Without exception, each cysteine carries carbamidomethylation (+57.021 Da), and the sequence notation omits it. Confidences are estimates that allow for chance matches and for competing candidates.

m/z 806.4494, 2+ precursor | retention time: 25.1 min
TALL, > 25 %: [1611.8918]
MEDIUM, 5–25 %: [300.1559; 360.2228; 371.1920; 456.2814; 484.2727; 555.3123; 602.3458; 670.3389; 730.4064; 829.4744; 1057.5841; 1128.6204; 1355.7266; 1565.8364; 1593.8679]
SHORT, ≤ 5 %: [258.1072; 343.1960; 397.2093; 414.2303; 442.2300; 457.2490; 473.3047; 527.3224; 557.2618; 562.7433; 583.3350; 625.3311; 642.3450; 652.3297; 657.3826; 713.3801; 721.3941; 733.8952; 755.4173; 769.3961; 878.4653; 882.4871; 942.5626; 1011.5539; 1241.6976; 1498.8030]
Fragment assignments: 258.11 int(QE); 300.16 b3; 343.20 y3-NH3; 360.22 y3; 371.19 b4; 456.28 y4-NH3; 473.30 y4; 484.27 b5; 555.31 b6; 602.35 y5; 642.35 a7; 652.33 b7-H2O; 670.34 b7; 713.38 y6-NH3; 721.39 y13++; 730.41 y6; 829.47 y7; 882.49 b9; 942.56 y8; 1057.58 y9; 1128.62 y10; 1241.70 y11; 1498.80 y14; 1611.89 precursor
Best hit: IGEAIADLVQELNVK - 99%
Modified residues: none; Elemental formula: C71H122N18O24; Monoisotopic mass: 1610.8879 Da; Matched intensity: 83%; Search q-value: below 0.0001; Protein match: Cell division protein FtsA (Amuc_1101, B2UR42); Location: 36-50; Species: Akkermansia muciniphila; Precursor neutral mass: 1610.884 Da

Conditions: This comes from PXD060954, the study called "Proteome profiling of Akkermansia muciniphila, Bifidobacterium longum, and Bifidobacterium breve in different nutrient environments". Organism: Akkermansia muciniphila ATCC BAA-835. Sample conditions: strain: ATCC BAA-835; treatment: monoculture; medium: BHI base medium; material: cell pellet; time: 24 h. Enzyme used for proteolysis: trypsin. The instrument in this experiment was timsTOF Pro.